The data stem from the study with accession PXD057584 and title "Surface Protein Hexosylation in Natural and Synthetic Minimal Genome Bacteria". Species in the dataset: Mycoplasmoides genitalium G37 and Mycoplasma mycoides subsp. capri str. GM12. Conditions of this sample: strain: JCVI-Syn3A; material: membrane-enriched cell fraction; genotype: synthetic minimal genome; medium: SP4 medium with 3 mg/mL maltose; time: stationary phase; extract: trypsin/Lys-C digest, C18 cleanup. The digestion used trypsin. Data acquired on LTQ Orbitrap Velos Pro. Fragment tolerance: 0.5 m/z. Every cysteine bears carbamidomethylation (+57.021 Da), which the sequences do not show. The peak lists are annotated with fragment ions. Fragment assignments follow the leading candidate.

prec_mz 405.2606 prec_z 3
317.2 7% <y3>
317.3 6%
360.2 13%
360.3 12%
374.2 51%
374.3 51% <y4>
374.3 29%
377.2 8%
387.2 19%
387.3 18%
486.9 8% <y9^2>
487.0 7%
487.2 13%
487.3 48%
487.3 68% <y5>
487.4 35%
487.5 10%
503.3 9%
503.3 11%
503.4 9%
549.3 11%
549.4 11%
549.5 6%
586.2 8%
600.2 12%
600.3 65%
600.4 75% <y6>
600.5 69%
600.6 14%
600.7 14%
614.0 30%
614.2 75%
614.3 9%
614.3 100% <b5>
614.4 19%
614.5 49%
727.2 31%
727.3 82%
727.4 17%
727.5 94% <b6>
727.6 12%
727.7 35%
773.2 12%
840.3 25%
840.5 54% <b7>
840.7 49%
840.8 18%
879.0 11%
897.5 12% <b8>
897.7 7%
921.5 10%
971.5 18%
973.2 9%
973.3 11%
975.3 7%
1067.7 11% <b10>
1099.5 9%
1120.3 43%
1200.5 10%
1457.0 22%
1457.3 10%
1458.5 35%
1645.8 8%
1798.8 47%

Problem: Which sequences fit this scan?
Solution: KIPFQLIGGIK
Probability correct: 0.99
Next best: none

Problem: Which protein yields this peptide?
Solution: DNA 3'-5' helicase (TS59_0844, A0AAE2EID3, Mycoplasma mycoides), residues 376 to 386.

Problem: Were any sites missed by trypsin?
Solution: Yes: after K1 (1 in all).

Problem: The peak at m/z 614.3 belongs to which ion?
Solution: That's b5 at m/z 614.3, in other words the first 5 residues (KIPFQ), charge 1+.